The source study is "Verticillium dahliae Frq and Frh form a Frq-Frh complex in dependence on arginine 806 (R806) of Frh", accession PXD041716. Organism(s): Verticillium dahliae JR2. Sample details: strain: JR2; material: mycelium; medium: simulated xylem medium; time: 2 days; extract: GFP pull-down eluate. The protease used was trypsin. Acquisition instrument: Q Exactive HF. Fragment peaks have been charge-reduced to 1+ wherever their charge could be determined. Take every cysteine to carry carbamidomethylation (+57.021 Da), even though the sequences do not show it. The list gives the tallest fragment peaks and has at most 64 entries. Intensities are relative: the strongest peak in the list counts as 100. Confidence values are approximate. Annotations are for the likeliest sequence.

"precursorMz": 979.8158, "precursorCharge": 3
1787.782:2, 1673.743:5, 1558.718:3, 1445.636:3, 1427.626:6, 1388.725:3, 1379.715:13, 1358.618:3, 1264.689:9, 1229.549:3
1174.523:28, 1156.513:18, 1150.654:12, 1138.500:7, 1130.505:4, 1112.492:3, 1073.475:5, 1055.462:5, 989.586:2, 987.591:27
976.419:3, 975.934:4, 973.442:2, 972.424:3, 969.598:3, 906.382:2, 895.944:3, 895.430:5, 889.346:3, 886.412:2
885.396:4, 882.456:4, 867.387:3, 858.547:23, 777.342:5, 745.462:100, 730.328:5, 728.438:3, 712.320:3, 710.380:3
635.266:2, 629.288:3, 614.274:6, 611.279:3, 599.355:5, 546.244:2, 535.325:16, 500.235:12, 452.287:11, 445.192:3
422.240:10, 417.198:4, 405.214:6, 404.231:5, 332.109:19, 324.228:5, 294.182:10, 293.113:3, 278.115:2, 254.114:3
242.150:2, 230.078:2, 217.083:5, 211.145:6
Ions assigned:
ion	m/z
int(IP)	211.145
b2+	217.083
int(DN)	230.078
int(LQ)	242.150
int(NY)	278.115
int(YE)	293.113
y2+	294.182
int(IPI)	324.228
b3+	332.109
y3-H2O+	404.231
y3-NH3+	405.214
a4+	417.198
y3+	422.240
b4+	445.192
int(PILQ)	452.287
int(PSSLD)	500.235
y4+	535.325
b5+	546.244
int(PILQF)	599.355
int(PSSLDN)	614.274
y6-NH3+	728.438
b7-H2O+	730.328
y6+	745.462
y7+	858.547
b8-H2O+	867.387
y15++	882.456
b8+	885.396
b9+	972.424
b18++	975.934
y8+	987.591
b10-H2O+	1055.462
b10+	1073.475
y9+	1150.654
b11-H2O+	1156.513
b11+	1174.523
y10+	1264.689
b13+	1358.618
y11+	1379.715
b14-H2O+	1427.626
b14+	1445.636
b15+	1558.718
b16+	1673.743
b17+	1787.782
Likeliest peptide: SEDITTTHSTTPSSLDNYEIPILQFK
Posterior probability: 0.99
Mods: none; Calculated mass: 2936.4291 Da; Matched intensity: 86%; Cleavages seen: 19 of 25; Source protein: Alpha/beta hydrolase fold-3 domain-containing protein (BJF96_g8768, A0A2J8E1T0); Species: Verticillium dahliae; Neutral mass: 2936.426 Da; Peptide ends: one end was not made by the enzyme; Stretches of unproven order: S1-E2, T6-H8, P12-S13, P21-I22, F25-K26